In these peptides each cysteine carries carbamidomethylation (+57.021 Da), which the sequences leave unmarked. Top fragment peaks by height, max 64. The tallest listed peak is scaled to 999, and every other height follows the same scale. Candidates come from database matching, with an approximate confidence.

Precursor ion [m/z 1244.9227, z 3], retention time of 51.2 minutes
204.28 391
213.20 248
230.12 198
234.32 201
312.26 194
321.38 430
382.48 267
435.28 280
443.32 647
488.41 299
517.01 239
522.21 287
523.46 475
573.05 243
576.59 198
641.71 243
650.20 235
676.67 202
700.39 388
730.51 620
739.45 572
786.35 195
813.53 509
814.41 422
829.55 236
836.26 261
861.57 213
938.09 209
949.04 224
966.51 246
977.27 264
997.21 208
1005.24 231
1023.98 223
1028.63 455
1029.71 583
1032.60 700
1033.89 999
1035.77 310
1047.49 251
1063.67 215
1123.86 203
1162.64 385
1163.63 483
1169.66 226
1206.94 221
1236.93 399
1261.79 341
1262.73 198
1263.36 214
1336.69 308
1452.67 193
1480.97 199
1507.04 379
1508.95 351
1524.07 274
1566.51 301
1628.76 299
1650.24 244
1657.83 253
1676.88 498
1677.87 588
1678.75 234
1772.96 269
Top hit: RNGDGSLLYSVVNTAEPDADEEETHPVDLSSLSSK at M+1 (prob. 0.40); else RNGDGSLLYSVVN(+0.98)TAEPDADEEETHPVDLSSLSSK (prob. 0.25); else RN(+0.98)GDGSLLYSVVNTAEPDADEEETHPVDLSSLSSK (prob. 0.10); else something else (prob. 0.25)
Observed mass: 3731.746 Da (M+1 peak)
Peak labels (top candidate):
ion	m/z
y10	1032.60
b4	443.32
b16 isotope	1677.87
b8	813.53
b16	1676.88
y19²⁺	1028.63
y3	321.38
b7	700.39
b11	1162.64
b12	1261.79
y16	1772.96
y15	1657.83
b27³⁺	966.51
b31²⁺	1650.24
y10²⁺	517.01
y15²⁺	829.55
y11	1169.66
b10	1063.67
y2	234.32
b12 isotope	1262.73

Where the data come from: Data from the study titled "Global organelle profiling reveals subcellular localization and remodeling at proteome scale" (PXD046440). Species in the dataset: Homo sapiens and Human coronavirus OC43. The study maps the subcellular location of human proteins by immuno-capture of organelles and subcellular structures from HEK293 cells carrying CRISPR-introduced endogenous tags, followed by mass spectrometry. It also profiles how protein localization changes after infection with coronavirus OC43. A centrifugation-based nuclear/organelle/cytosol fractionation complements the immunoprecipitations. The proteins had been digested by trypsin. Fragmentation: HCD; instrument: Orbitrap Fusion Lumos. MS2 resolution: low (0.5 m/z tolerance).